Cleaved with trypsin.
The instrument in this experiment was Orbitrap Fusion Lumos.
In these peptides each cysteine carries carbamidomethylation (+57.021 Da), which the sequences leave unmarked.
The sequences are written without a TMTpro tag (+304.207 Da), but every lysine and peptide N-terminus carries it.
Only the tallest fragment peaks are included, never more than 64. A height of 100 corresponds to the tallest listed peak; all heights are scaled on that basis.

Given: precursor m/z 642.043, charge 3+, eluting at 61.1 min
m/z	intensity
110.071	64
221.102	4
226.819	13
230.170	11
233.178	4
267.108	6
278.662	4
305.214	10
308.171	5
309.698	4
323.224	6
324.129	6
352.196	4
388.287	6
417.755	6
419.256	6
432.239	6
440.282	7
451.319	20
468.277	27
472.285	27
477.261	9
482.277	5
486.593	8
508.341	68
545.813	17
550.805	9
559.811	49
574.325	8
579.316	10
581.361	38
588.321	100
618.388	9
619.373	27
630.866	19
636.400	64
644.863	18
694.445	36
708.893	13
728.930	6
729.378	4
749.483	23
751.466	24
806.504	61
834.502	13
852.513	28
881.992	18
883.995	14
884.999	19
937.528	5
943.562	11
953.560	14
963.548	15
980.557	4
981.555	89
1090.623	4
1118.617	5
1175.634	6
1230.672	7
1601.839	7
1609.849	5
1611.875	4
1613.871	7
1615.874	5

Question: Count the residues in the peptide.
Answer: The peptide has 12 residues.

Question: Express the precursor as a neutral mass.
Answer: With 1.00728 as the proton mass, (m/z − 1.00728) × 3 = 1923.107 Da.

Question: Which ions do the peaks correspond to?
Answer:
451.32	y1 +K
508.34	y2 +G
636.40	y3 +Q
749.48	y4 +I
806.50	y5 +G
943.56	y6 +H
472.29	y6^2+
1230.67	y9 +GTE
728.93	y11^2+ +LL
468.28	b1 +Y
581.36	b2 +L
694.45	b3 +L
751.47	b4 +G
852.51	b5 +T
981.56	b6 +E
1118.62	b7 +H
559.81	b7^2+
1175.63	b8 +G
588.32	b8^2+
644.86	b9^2+ +I
708.89	b10^2+ +Q
618.39	y3-18
619.37	y3-17
834.50	b5-18
963.55	b6-18
550.81	b7-18^2+
579.32	b8-18^2+
440.28	a1
953.56	a6
1090.62	a7
267.11	internal-EH
308.17	internal-HGI
324.13	internal-EHG
110.07	imm. H
305.21	cleaved tag

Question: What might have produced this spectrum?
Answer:
- YLLGTEHGIQGK - 0.99

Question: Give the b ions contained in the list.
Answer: b1, b2, b3, b4, b5, b6, b7, b8, b9 and b10.

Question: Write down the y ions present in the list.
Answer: y1, y2, y3, y4, y5, y6, y9 and y11.